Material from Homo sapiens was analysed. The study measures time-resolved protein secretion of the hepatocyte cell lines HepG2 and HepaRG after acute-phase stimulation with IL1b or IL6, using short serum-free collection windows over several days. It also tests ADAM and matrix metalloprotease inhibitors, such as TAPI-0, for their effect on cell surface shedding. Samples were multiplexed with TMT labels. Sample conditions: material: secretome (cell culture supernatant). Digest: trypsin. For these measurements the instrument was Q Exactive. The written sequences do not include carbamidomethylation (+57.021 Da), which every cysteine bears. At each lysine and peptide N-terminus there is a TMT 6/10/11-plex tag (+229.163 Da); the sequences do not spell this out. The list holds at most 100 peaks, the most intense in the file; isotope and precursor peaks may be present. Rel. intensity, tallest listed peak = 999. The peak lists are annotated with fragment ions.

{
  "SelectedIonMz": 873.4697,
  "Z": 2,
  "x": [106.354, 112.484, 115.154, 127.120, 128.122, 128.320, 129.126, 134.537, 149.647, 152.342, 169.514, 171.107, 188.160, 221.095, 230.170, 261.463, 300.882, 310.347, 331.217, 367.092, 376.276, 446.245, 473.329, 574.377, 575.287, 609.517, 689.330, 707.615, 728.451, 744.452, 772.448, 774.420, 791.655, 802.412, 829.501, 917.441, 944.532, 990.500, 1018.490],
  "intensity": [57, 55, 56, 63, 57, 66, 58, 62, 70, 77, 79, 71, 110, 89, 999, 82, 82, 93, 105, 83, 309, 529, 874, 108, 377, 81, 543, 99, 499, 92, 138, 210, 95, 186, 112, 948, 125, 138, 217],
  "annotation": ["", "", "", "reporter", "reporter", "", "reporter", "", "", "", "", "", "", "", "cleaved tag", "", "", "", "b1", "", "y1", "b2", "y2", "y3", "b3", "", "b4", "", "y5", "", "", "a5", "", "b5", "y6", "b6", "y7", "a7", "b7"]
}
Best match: TDENIDTPGTPK, probability 99%
Modified residues: only the fixed ones | Monoisotopic mass: 1744.9249 Da | Precursor mass error: -0.0 ppm | Intensity explained: 80% | Cleavages seen: 10 of 11 | From protein: Aftiphilin (AFTPH, Q6ULP2) | Observed mass: 1744.925 Da